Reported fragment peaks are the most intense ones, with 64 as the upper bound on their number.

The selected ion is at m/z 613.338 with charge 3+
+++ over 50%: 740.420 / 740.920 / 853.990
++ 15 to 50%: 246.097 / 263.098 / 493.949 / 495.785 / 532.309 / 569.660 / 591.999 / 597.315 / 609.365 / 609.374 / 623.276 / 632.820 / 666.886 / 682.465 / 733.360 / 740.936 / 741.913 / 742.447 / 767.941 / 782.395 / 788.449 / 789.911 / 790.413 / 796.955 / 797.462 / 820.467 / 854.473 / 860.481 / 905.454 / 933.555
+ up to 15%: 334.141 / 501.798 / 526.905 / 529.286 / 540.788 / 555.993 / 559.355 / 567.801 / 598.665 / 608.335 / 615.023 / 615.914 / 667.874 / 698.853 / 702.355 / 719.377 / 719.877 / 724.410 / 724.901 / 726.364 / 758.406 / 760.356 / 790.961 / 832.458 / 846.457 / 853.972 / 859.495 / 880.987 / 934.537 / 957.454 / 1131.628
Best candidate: MNIFDRKINFDALLK
Posterior probability: 0.99
Next best: none in contention
Modified residues: none; Molecular formula: C84H136N22O22S; Calculated mass: 1836.9920 Da; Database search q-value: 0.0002; Organism: Mus musculus; Stretches of unproven order: R6-K7, N9-F10, D11-A12
Ion assignments:
y5 559.355
y7 820.467
y8 933.555
y10++ 609.374
y11++ 666.886
y12++ 740.420
y12+++ 493.949
y13++ 796.955
y14++ 853.990
y14+++ 569.660
b7 905.454
b12++ 733.360
b13++ 789.911
b14++ 846.457
y13-NH3++ 788.449
b6-NH3 760.356
FDA internal 334.141
b13++ isotope 790.413
y13++ isotope 797.462

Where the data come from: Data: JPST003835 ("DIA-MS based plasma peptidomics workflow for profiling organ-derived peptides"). The biological material was derived from Mus musculus. Conditions of this sample: material: liver; extract: endogenous peptide extract. Prep note: protease digestion skipped. The experiment used timsTOF HT as its mass spectrometer.